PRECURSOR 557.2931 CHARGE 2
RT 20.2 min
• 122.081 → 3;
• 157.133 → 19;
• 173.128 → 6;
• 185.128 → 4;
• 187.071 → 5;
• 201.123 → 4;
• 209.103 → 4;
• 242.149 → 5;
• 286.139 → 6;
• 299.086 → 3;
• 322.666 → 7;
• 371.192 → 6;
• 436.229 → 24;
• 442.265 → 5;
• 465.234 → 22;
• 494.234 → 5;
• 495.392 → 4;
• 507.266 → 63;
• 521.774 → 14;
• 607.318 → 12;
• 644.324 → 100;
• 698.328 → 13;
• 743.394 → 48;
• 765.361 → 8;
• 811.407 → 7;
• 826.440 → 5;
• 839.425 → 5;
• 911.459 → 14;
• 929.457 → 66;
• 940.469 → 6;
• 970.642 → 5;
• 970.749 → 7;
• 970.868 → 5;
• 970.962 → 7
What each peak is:
436.23  y4
507.27  y5
644.32  y6
322.67  y6^2+
743.39  y7
929.46  y9
465.23  y9^2+
521.77  y10^2+
185.13  b2
242.15  b3
371.19  b4
607.32  b6
157.13  a2
187.07  internal GE
209.10  internal HA
286.14  internal GEV
Candidate sequences:
1) ALGEVHAGFGR, probability 99%
Molecular formula: C49H76N16O14
Monoisotopic mass: 1112.5727 Da
Mass error: -0.9 ppm
Explained intensity: 79%
Bond coverage: 7 of 10
Neutral mass: 1112.572 Da
Residues whose order the peaks leave open: G8-R11

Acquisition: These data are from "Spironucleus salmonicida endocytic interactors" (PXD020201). Species: Spironucleus salmonicida. The sample: extract: native anti-HA co-immunoprecipitation eluate. Enzyme used for proteolysis: trypsin. Measured on Orbitrap Fusion Lumos.